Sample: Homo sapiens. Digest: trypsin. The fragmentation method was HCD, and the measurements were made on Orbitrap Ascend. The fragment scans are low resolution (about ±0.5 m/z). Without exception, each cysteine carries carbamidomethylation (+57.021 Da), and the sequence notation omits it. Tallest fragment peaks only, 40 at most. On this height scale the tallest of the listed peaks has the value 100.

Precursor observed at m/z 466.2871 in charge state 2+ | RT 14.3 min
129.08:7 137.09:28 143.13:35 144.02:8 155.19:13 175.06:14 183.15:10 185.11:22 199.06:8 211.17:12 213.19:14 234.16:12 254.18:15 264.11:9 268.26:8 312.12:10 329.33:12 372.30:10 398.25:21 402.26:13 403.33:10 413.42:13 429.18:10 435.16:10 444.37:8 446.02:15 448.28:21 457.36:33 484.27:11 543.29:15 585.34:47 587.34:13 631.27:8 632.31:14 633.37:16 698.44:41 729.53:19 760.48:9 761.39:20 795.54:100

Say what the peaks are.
{"y7": 795.54, "y5": 585.34, "y6": 698.44, "precursor-H2O 2+": 457.36, "y1": 185.11, "y7 2+": 398.25, "b4": 448.28, "b7-H2O": 729.53, "b6-NH3": 633.37, "b6-H2O": 632.31, "b3-H2O": 329.33, "b2": 234.16, "y4": 484.27, "y2-H2O": 264.11}

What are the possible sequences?
K(+8)PLTTTPR(+10)
Assignment confidence: 0.99
Not ruled out: none

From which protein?
Ribosomal RNA processing protein 1 homolog B (RRP1B, Q14684), residues 742 to 749.

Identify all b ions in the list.
b2 and b4.

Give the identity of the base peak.
Ion y7 is the peak at m/z 795.54: the last 7 residues (PLTTTPR), charge 1+.

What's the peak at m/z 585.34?
The annotation at m/z 585.34 is y5, which stands for the last 5 residues (TTTPR), charge 1+.